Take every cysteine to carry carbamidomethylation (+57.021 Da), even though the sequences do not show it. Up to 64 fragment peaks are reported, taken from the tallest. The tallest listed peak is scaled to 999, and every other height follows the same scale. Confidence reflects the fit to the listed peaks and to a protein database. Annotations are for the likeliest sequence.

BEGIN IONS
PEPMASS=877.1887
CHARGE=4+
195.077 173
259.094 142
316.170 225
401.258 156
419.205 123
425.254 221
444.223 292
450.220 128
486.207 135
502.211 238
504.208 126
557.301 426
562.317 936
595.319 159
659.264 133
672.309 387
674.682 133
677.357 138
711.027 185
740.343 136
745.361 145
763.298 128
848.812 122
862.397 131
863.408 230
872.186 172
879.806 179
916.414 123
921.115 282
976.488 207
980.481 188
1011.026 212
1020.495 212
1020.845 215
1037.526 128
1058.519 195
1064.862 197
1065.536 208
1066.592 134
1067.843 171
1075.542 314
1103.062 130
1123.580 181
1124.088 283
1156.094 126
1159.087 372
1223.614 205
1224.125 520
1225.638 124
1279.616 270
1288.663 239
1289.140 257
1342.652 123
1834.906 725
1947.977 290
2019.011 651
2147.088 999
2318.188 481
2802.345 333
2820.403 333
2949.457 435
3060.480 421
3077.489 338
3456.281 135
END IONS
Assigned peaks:
- 425.254: y3 +HLR
- 562.317: y4 +H
- 677.357: y5 +N(+0.98)
- 863.408: y7 +GE
- 976.488: y8 +L
- 740.343: y12++
- 1834.906: y15 +IEL
- 1947.977: y16 +L
- 2019.011: y17 +A
- 2147.088: y18 +Q
- 1123.580: y19++ +V
- 1159.087: y20++ +A
- 1223.614: y21++ +E
- 921.115: y24+++ +SVE
- 2949.457: y26 +MG
- 3077.489: y27 +Q
- 316.170: b3 +MAL
- 557.301: b5 +IQ
- 745.361: b7 +MG
- 1065.536: y18-NH3++
- 1279.616: y22-NH3++
- 3060.480: y27-NH3
- 1342.652: b13-NH3
- 259.094: int(EE)
- 1124.088: y19++ M+1
- 1224.125: y21++ M+1
ID: MALIQMGSVEEAVQALIELHNHDLGEN(+0.98)HHLR
Match confidence: near certain
Next best: nothing close
Formula: C150H241N45O48S2 | Calculated monoisotopic mass: 3504.7242 Da | Precursor mass error: +0.4 ppm | Share of listed intensity explained: 55% | Source protein: Polypyrimidine tract-binding protein 1 (Ptbp1, P17225) | Protein positions: 517-547 | Species: Mus musculus | Precursor neutral mass: 3504.726 Da | Residues the ladder does not order: M1-L3, M6-G7, S8-E10, I17-L19, H20-D23, G25-E26, H29-R31

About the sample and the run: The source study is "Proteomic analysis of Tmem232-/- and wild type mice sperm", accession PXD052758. The sample material stems from Mus musculus. Sample conditions: material: sperm from caudal epididymis; time: 8 weeks old; multiplexed genotypes: Tmem232 knockout and wild type. Protein digestion was performed with trypsin. The instrument was timsTOF Pro. Peaks come from MaxQuant's processed lists, in which most multiply charged fragments are given as 1+.